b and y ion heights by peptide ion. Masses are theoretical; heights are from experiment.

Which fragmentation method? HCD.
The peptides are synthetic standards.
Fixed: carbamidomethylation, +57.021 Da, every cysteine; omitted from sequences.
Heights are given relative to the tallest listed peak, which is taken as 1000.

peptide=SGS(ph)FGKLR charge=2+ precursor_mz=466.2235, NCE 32
m=145.061 i=130 b_2
m=175.119 i=230 y_1
m=237.163 i=20 y_4²⁺
m=288.203 i=220 y_2
m=310.698 i=250 y_5²⁺
m=312.059 i=60 b_3
m=394.197 i=20 y_6²⁺
m=416.298 i=240 y_3
m=473.319 i=1000 y_4
m=620.388 i=900 y_5
m=787.386 i=10 y_6

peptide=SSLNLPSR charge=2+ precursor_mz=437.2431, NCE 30
m=175.071 i=200 b_2
m=175.119 i=110 y_1
m=262.151 i=50 y_2
m=288.155 i=30 b_3
m=359.204 i=850 y_3
m=402.198 i=60 b_4
m=472.288 i=420 y_4
m=515.282 i=40 b_5
m=586.331 i=1000 y_5
m=699.415 i=380 y_6
m=786.447 i=50 y_7

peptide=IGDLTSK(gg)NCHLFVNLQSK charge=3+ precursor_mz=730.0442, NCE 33
m=147.113 i=350 y_1
m=171.113 i=280 b_2
m=234.145 i=370 y_2
m=286.140 i=1000 b_3
m=362.203 i=150 y_3
m=415.224 i=170 b_7²⁺
m=475.287 i=140 y_4
m=543.309 i=60 y_9²⁺
m=589.330 i=310 y_5
m=680.346 i=70 y_11²⁺
m=688.399 i=230 y_6
m=801.414 i=230 y_12²⁺
m=835.467 i=410 y_7
m=844.930 i=340 y_13²⁺
m=895.454 i=440 y_14²⁺
m=948.551 i=190 y_8
m=951.996 i=110 y_15²⁺
m=1038.021 i=190 y_17²⁺
m=1085.610 i=160 y_9
m=1245.641 i=100 y_10
m=1359.684 i=140 y_11

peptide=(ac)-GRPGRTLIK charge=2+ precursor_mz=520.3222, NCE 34
m=147.113 i=490 y_1
m=256.140 i=1000 b_2
m=260.197 i=180 y_2
m=283.662 i=80 b_5²⁺
m=334.185 i=150 b_6²⁺
m=353.193 i=20 b_3
m=373.281 i=30 y_3
m=390.727 i=250 b_7²⁺
m=392.756 i=190 y_7²⁺
m=410.215 i=20 b_4
m=447.269 i=410 b_8²⁺
m=470.806 i=40 y_8²⁺
m=474.329 i=60 y_4
m=566.316 i=30 b_5
m=780.448 i=40 b_7
m=784.504 i=930 y_7
m=893.532 i=20 b_8

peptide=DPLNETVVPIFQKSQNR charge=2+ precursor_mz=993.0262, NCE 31
m=213.087 i=60 b_2
m=289.162 i=20 y_2
m=326.171 i=90 b_3
m=440.214 i=120 b_4
m=504.252 i=80 y_4
m=559.309 i=40 y_9²⁺
m=569.257 i=140 b_5
m=608.844 i=20 y_10²⁺
m=632.347 i=50 y_5
m=670.304 i=110 b_6
m=760.406 i=40 y_6
m=769.373 i=130 b_7
m=830.444 i=40 y_14²⁺
m=868.441 i=130 b_8
m=886.986 i=20 y_15²⁺
m=907.474 i=100 y_7
m=935.513 i=140 y_16²⁺
m=1020.559 i=20 y_8
m=1117.611 i=1000 y_9
m=1216.680 i=310 y_10
m=1315.748 i=130 y_11
m=1416.796 i=110 y_12
m=1545.838 i=40 y_13
m=1659.881 i=30 y_14

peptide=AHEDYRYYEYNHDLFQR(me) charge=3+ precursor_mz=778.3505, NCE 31
m=189.135 i=220 y_1
m=209.103 i=740 b_2
m=317.193 i=50 y_2
m=338.146 i=160 b_3
m=415.219 i=340 y_6²⁺
m=453.173 i=140 b_4
m=464.262 i=70 y_3
m=472.241 i=50 y_7²⁺
m=553.773 i=50 y_8²⁺
m=577.346 i=380 y_4
m=614.257 i=240 b_9²⁺
m=692.373 i=600 y_5
m=695.789 i=130 b_10²⁺
m=752.810 i=190 b_11²⁺
m=772.337 i=260 b_6
m=821.339 i=70 b_12²⁺
m=829.432 i=220 y_6
m=878.853 i=310 b_13²⁺
m=935.401 i=130 b_7
m=940.939 i=680 y_13²⁺
m=943.474 i=220 y_7
m=998.453 i=390 y_14²⁺
m=1062.974 i=1000 y_15²⁺
m=1106.538 i=60 y_8
m=1227.506 i=150 b_9
m=1390.570 i=130 b_10
m=1504.613 i=210 b_11

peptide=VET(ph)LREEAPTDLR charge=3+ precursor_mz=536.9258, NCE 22
m=175.119 i=40 y_1
m=229.118 i=350 b_2
m=288.203 i=580 y_2
m=301.169 i=800 y_5²⁺
m=336.687 i=70 y_6²⁺
m=340.162 i=50 b_5²⁺
m=403.230 i=30 y_3
m=410.132 i=60 b_3
m=469.205 i=180 b_7²⁺
m=504.278 i=1000 y_4
m=504.724 i=440 b_8²⁺
m=543.781 i=220 y_9²⁺
m=553.250 i=20 b_9²⁺
m=600.323 i=250 y_10²⁺
m=601.330 i=840 y_5
m=661.287 i=280 b_11²⁺
m=672.367 i=100 y_6
m=679.317 i=30 b_5
m=690.830 i=570 y_11²⁺
m=755.351 i=620 y_12²⁺
m=808.360 i=20 b_6
m=930.453 i=30 y_8
m=937.403 i=100 b_7
m=1008.440 i=390 b_8

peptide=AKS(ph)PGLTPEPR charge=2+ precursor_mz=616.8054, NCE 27
m=175.119 i=30 y_1
m=200.139 i=600 b_2
m=272.172 i=500 y_2
m=367.138 i=180 b_3
m=433.740 i=40 y_8²⁺
m=498.267 i=240 y_4
m=517.239 i=40 y_9²⁺
m=581.287 i=90 y_10²⁺
m=599.315 i=360 y_5
m=712.399 i=60 y_6
m=735.344 i=40 b_7
m=769.420 i=60 y_7
m=866.473 i=1000 y_8
m=961.439 i=190 b_9
m=1033.471 i=190 y_9

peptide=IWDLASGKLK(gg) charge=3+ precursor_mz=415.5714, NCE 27
m=131.081 i=20 y_1²⁺
m=251.671 i=20 y_3²⁺
m=261.156 i=150 y_1
m=280.182 i=10 y_4²⁺
m=300.171 i=450 b_2
m=323.698 i=70 y_5²⁺
m=359.216 i=30 y_6²⁺
m=374.240 i=180 y_2
m=415.198 i=960 b_3
m=415.758 i=40 y_7²⁺
m=473.272 i=20 y_8²⁺
m=502.335 i=360 y_3
m=528.282 i=320 b_4
m=559.356 i=380 y_4
m=599.319 i=90 b_5
m=646.388 i=1000 y_5
m=717.425 i=780 y_6
m=830.509 i=200 y_7
m=871.467 i=40 b_8
m=945.536 i=130 y_8

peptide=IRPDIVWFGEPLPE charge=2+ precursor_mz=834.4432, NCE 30
m=148.060 i=30 y_1
m=245.113 i=1000 y_2
m=270.192 i=30 b_2
m=358.197 i=20 y_3
m=455.250 i=70 y_4
m=482.272 i=30 b_4
m=542.801 i=20 b_9²⁺
m=595.356 i=40 b_5
m=607.322 i=10 b_10²⁺
m=655.848 i=10 b_11²⁺
m=694.425 i=70 b_6
m=880.504 i=80 b_7
m=1027.572 i=70 b_8
m=1084.594 i=30 b_9
m=1213.636 i=250 b_10
m=1310.689 i=10 b_11
m=1423.773 i=280 b_12

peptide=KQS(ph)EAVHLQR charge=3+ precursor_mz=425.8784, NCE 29
m=175.119 i=220 y_1
m=257.161 i=110 b_2
m=277.164 i=800 y_4²⁺
m=303.178 i=330 y_2
m=326.698 i=80 y_5²⁺
m=362.217 i=140 y_6²⁺
m=416.262 i=1000 y_3
m=426.738 i=70 y_7²⁺
m=430.687 i=70 b_7²⁺
m=487.229 i=20 b_8²⁺
m=510.237 i=50 y_8²⁺
m=553.320 i=780 y_4
m=624.239 i=90 b_5
m=652.389 i=140 y_5
m=723.307 i=80 b_6
m=723.426 i=70 y_6
m=852.469 i=50 y_7
m=860.366 i=20 b_7